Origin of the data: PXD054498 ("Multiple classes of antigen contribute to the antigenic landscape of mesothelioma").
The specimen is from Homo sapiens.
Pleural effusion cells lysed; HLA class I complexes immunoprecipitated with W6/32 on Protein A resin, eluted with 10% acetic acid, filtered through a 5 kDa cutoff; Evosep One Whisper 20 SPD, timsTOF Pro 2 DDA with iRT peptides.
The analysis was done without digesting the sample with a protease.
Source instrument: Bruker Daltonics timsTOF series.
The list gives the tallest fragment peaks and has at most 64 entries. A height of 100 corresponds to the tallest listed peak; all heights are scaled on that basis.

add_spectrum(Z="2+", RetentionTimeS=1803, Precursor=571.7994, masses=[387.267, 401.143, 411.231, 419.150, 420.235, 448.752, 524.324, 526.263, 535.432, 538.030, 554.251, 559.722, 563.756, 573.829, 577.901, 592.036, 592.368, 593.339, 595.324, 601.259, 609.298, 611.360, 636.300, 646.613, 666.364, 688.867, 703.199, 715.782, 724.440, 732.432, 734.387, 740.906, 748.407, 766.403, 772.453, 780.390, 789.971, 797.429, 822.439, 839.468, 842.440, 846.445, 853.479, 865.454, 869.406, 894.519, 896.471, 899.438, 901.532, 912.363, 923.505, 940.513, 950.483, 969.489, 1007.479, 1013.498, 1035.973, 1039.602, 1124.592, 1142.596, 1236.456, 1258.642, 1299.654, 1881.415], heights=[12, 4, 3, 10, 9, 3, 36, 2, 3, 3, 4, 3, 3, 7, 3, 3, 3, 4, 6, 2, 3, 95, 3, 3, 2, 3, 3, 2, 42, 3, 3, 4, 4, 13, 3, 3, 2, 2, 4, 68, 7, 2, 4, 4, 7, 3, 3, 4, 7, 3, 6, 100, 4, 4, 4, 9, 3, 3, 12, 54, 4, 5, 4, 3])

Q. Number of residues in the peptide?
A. 10 residues long.

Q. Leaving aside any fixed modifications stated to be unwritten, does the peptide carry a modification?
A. None to report.

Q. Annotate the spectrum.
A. 387.267 y3 +LVR; 524.324 y4 +H; 611.360 y5 +S; 724.440 y6 +I; 839.468 y7 +D; 420.235 y7^2; 940.513 y8 +T; 419.150 b4; 869.406 b8; 593.339 y5-H2O; 822.439 y7-NH3; 411.231 y7-H2O^2; 401.143 b4-H2O; 601.259 b6-H2O; 950.483 b9-H2O; 1142.596 precursor

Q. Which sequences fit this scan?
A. CVTDISHLVR, very high